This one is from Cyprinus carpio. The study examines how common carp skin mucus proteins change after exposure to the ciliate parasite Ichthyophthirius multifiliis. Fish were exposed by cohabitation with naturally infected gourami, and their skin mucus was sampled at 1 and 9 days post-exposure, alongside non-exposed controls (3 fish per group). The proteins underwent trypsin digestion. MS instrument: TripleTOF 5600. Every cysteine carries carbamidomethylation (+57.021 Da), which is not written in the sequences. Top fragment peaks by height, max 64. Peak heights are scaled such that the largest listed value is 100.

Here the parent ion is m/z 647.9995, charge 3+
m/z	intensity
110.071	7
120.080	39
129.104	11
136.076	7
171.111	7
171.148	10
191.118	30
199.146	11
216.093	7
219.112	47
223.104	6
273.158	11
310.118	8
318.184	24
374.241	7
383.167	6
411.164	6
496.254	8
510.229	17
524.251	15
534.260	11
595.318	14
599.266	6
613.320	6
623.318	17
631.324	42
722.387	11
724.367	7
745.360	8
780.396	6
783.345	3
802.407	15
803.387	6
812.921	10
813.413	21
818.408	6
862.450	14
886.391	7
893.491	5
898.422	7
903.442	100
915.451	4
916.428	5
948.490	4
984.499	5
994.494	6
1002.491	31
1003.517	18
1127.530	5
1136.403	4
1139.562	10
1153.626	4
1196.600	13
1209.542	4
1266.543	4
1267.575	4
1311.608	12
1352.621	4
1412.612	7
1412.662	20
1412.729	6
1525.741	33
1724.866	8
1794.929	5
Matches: {"FAVVITDGHVTGNPCGGIK": 0.99}
Calculated monoisotopic mass: 1940.9778 Da; Mass error: -0.6 ppm; Explained intensity: 62%; Bond coverage: 14 of 18; Observed mass: 1940.977 Da; Order not fixed by the main ion series: T11-G12, G16-K19
Fragment ions:
110.071	7	immonium H
120.080	39	immonium F
129.104	11	y1-18
136.076	7	n/a
171.111	7	n/a
171.148	10	int(VV-28)
191.118	30	a2
199.146	11	int(VV)
216.093	7	n/a
219.112	47	b2
223.104	6	n/a
273.158	11	n/a
310.118	8	n/a
318.184	24	b3
374.241	7	y4
383.167	6	n/a
411.164	6	int(TDGH)
496.254	8	n/a
510.229	17	n/a
524.251	15	n/a
534.260	11	y5
595.318	14	n/a
599.266	6	n/a
613.320	6	n/a
623.318	17	n/a
631.324	42	y6
722.387	11	n/a
724.367	7	n/a
745.360	8	y7
780.396	6	n/a
783.345	3	n/a
802.407	15	n/a
803.387	6	n/a
812.921	10	y16^2
813.413	21	n/a
818.408	6	n/a
862.450	14	y17^2
886.391	7	n/a
893.491	5	n/a
898.422	7	n/a
903.442	100	y9
915.451	4	n/a
916.428	5	n/a
948.490	4	n/a
984.499	5	y10-18
994.494	6	n/a
1002.491	31	y10
1003.517	18	n/a
1127.530	5	n/a
1136.403	4	n/a
1139.562	10	y11
1153.626	4	n/a
1196.600	13	y12
1209.542	4	n/a
1266.543	4	n/a
1267.575	4	n/a
1311.608	12	y13
1352.621	4	n/a
1412.612	7	n/a
1412.662	20	y14
1412.729	6	n/a
1525.741	33	y15
1724.866	8	n/a
1794.929	5	y18